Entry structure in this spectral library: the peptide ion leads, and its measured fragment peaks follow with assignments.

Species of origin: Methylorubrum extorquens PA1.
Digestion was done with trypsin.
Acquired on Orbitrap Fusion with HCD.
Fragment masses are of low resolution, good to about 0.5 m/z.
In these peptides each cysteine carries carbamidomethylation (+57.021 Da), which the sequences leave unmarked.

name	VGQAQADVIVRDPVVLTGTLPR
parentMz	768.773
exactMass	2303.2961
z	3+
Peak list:
1103.80 / 229
1103.07 / 79 (y21++)
1095.27 / 137
1075.51 / 96
1066.93 / 62
1053.63 / 74
1052.89 / 132 (y10+)
1047.58 / 84
1046.67 / 210
1045.70 / 122
1039.52 / 122
1011.72 / 348
1010.97 / 696 (y19++)
990.15 / 129
976.13 / 349
975.36 / 999 (y18++)
968.02 / 62
967.22 / 86
966.45 / 149
940.52 / 126
912.14 / 357
911.32 / 733 (y17++)
876.62 / 127
875.85 / 420 (y16++)
866.60 / 76 (y16-H2O++)
856.57 / 122 (y8+)
819.10 / 144
818.29 / 280 (y15++)
782.28 / 77
763.18 / 214 (parent-H2O+++)
760.44 / 163
759.81 / 106
758.48 / 104 (y7+ M+1)
757.50 / 255 (y7+)
756.85 / 70
751.99 / 176
725.37 / 73
712.98 / 61
712.21 / 205 (y13++)
711.09 / 178
662.51 / 153 (y12++)
645.48 / 88 (y6+ M+1)
644.52 / 323 (y6+)
632.45 / 68
626.09 / 78
596.28 / 87
588.74 / 65
568.71 / 67
544.26 / 67
543.34 / 112 (y5+)
484.26 / 94 (b5+)
467.35 / 63 (b5-NH3+)
456.28 / 63 (a5+)
409.16 / 74
356.20 / 141 (b4+)
328.17 / 137
310.97 / 86
285.14 / 359 (b3+)
257.21 / 80 (a3+)
200.11 / 98
171.22 / 74
157.11 / 90 (b2+)
143.14 / 71
129.14 / 101 (a2+)
END
Posterior probability: 99%

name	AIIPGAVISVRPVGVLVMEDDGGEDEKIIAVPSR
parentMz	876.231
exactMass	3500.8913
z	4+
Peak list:
1424.57 / 26
1374.83 / 21
1338.97 / 24
1282.82 / 18
1107.04 / 101 (y32+++ or y21-NH3++)
1098.15 / 18
1097.11 / 20
1071.96 / 15
1070.86 / 17
1070.12 / 196
1069.38 / 999 (y31+++)
1064.24 / 23
1037.64 / 67
1036.98 / 182 (y19++)
1018.63 / 18
1017.98 / 85 (y29+++)
994.30 / 142 (y28+++)
981.53 / 17
980.74 / 23 (y18++)
962.49 / 32
961.35 / 346
931.58 / 63
930.85 / 28 (y17++)
924.32 / 42
923.51 / 136 (y26+++)
917.97 / 15
894.49 / 41
884.37 / 17
871.89 / 21 (parent-H2O++++)
865.65 / 42
861.50 / 20
859.65 / 19
856.92 / 21
846.47 / 22
833.97 / 15
830.62 / 177
817.68 / 16
803.35 / 15
802.31 / 444
755.58 / 33 (y7+)
743.79 / 55
687.00 / 23
686.03 / 79
673.78 / 22
673.06 / 36
643.16 / 16
642.45 / 42 (y6+)
623.58 / 62
614.99 / 18
568.05 / 28
566.97 / 39
529.35 / 26 (y5+)
506.75 / 39 (y9++)
458.31 / 28 (y4+)
359.20 / 96 (y3+)
325.19 / 47
298.25 / 63 (b3+)
297.18 / 23
281.98 / 14
253.18 / 33
226.22 / 32
185.13 / 182 (b2+)
157.13 / 105 (a2+ or y1-H2O+)
155.11 / 17
END
Posterior probability: 99%

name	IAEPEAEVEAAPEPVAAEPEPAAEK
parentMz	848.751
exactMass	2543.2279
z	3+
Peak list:
1337.69 / 61 (y13+)
1210.58 / 79
1209.68 / 135 (y12+ M+1)
1208.57 / 156 (y12+)
1112.60 / 90 (y11+ M+1)
1111.62 / 165 (y11+)
1110.59 / 165 (b11+)
1039.64 / 104 (b10+)
1013.61 / 196 (y10+ M+1)
1012.59 / 323 (y10+)
1010.66 / 61
997.53 / 56
968.57 / 77 (b9+)
942.54 / 132 (y9+ M+1)
941.45 / 229 (y9+)
870.44 / 220 (y8+)
852.44 / 95 (y8-H2O+)
842.85 / 80 (parent-H2O+++)
840.60 / 87 (b8+ M+1)
839.51 / 125 (b8+)
797.39 / 93
742.43 / 316 (y7+ M+1)
741.44 / 999 (y7+)
740.58 / 122
726.33 / 120
718.07 / 168 (y14++)
709.66 / 69
708.82 / 67
695.43 / 60
694.36 / 111
655.38 / 95
605.46 / 340
604.76 / 249 (y12++ or b12++)
596.41 / 60
569.45 / 60
565.24 / 78
526.24 / 79
520.31 / 86 (b10++)
516.35 / 82 (y5+ M+1)
515.26 / 428 (y5+)
494.33 / 58
484.96 / 62
468.22 / 116
466.20 / 64
427.15 / 134
424.16 / 69
423.26 / 110
395.15 / 62
371.24 / 151
369.12 / 59
341.13 / 61
340.24 / 66
339.27 / 86
324.16 / 136
314.17 / 60 (b3+)
298.05 / 116
272.22 / 68
268.15 / 168
227.14 / 445
201.07 / 66
199.17 / 251
197.07 / 205
185.05 / 83 (b2+)
169.10 / 358
END
Posterior probability: 99%

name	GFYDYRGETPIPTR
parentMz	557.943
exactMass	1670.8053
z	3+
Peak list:
1089.65 / 37 (b9+)
988.54 / 48 (b8+)
886.26 / 37
885.54 / 54
817.77 / 42
803.62 / 130
784.44 / 45
768.75 / 46
735.63 / 101
734.58 / 951 (y12++)
730.52 / 55
726.69 / 60
725.73 / 82 (y12-H2O++ or y12-NH3++)
712.24 / 96
708.22 / 38
685.24 / 39
653.50 / 171
652.88 / 376 (y11++)
644.07 / 38
631.21 / 36
619.42 / 39
601.30 / 66
596.33 / 84
595.46 / 999 (y10++)
590.44 / 35
586.71 / 59
585.82 / 39
584.58 / 109 (y5+ M+1)
583.41 / 253 (y5+)
577.15 / 38
573.49 / 72
555.33 / 46
554.37 / 34
552.21 / 60
551.57 / 38
548.64 / 42
539.85 / 56
531.66 / 41
523.07 / 49
512.38 / 43
507.26 / 35
487.77 / 37
486.28 / 55 (y4+)
478.50 / 47
473.10 / 54
468.54 / 36
457.25 / 127
377.03 / 44
374.00 / 35
373.24 / 280 (y3+)
355.55 / 41
340.70 / 43
319.03 / 40
292.19 / 56
279.01 / 41
265.18 / 39
205.05 / 141 (b2+)
187.10 / 60
183.18 / 100
178.14 / 39
177.08 / 589 (a2+)
175.05 / 104 (y1+)
136.00 / 303 (imm(Y))
120.16 / 272 (imm(F))
END
Posterior probability: 99%